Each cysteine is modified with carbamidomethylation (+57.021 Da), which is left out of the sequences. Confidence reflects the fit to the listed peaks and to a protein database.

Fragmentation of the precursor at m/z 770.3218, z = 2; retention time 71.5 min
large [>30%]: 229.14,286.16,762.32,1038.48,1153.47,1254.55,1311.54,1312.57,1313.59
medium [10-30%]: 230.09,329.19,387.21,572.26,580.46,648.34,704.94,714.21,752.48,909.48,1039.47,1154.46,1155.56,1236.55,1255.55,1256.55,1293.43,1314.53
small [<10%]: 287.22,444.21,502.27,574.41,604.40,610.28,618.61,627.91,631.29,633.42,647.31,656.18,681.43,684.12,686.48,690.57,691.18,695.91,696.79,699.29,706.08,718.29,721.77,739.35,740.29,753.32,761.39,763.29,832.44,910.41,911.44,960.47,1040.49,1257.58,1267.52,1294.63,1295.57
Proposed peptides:
1. GRDDCGTFEDTGPL (confidence 99%)
Modified residues: only the fixed ones; Chemical formula: C62H94N18O26S; Precursor mass error: -1.1 ppm; Explained intensity: 64%; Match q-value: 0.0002; Organism: Homo sapiens
Marked peaks: 229.14 = y2+ | 286.16 = y3+ | 329.19 = b3+ | 387.21 = y4+ | 444.21 = b4+ | 502.27 = y5+ | 604.40 = b5+ | 627.91 = b11++ | 631.29 = y6+ | 633.42 = a6+ | 704.94 = b13++ | 761.39 = p-H2O++ | 762.32 = b7+ | 763.29 = b7+ iso1 | 909.48 = b8+ | 910.41 = b8+ iso1 | 1038.48 = b9+ | 1039.47 = b9+ iso1 | 1153.47 = b10+ | 1154.46 = b10+ iso1 | 1236.55 = b11-H2O+ | 1254.55 = b11+ | 1255.55 = b11+ iso1 | 1293.43 = b12-H2O+ | 1311.54 = b12+ | 1312.57 = b12+ iso1

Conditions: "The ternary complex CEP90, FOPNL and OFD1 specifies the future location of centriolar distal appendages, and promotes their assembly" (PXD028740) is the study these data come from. Sample: Homo sapiens. The sample: strain: HEK293 Flp-In T-REx; material: centrosome-nucleus complexes; extract: streptavidin pull-down (BioID). The sample was digested using trypsin. Acquired on Orbitrap Fusion with CID. Fragment tolerance: 0.5 m/z.